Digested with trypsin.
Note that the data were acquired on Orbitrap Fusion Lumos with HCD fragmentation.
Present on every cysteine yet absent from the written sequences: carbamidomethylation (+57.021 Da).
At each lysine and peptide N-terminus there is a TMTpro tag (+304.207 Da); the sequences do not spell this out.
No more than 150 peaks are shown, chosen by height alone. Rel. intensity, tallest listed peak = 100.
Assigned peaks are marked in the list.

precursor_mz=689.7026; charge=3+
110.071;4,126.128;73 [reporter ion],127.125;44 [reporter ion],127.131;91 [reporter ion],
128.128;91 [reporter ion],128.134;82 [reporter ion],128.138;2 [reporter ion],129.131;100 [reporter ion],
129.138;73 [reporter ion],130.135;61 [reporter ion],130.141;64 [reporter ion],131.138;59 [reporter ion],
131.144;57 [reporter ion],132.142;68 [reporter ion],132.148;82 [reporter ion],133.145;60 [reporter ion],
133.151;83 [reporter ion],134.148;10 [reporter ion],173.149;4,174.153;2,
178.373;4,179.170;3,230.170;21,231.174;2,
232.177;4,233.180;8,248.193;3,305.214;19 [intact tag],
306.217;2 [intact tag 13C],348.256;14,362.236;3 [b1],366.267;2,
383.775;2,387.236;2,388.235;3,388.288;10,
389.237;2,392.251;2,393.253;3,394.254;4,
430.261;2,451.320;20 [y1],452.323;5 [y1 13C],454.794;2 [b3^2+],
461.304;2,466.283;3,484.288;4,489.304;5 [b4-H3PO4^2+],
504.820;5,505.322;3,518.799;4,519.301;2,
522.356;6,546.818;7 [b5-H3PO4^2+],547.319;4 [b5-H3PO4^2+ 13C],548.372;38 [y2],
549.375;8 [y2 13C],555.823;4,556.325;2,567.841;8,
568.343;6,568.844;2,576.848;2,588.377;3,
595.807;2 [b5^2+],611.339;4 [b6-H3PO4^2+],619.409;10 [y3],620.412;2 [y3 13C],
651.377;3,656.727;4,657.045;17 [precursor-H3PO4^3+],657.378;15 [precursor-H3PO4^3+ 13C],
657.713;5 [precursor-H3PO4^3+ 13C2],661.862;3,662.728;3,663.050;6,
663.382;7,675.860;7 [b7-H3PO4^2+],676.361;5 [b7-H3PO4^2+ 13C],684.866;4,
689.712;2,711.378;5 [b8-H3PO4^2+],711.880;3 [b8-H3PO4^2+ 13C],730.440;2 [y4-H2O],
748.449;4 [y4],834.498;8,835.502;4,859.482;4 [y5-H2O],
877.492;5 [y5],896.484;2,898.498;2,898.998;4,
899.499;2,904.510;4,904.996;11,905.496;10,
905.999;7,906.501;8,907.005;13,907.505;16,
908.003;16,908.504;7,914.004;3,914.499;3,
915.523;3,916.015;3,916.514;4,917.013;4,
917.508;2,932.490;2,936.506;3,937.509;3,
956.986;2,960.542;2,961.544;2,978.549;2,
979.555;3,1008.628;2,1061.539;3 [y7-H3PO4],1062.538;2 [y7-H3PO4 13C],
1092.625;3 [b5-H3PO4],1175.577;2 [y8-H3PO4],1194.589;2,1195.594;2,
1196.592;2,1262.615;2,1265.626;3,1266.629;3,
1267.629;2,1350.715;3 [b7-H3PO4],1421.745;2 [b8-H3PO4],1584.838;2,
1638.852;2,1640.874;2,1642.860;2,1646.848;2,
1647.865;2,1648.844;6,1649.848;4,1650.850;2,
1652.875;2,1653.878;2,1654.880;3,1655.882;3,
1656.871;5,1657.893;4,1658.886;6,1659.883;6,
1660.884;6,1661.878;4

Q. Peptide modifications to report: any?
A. Yes, it has phosphorylation on S4.

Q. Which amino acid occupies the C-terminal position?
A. Lysine [K].

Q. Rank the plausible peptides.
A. GKNS[+79.9663]DEEAPK (99%)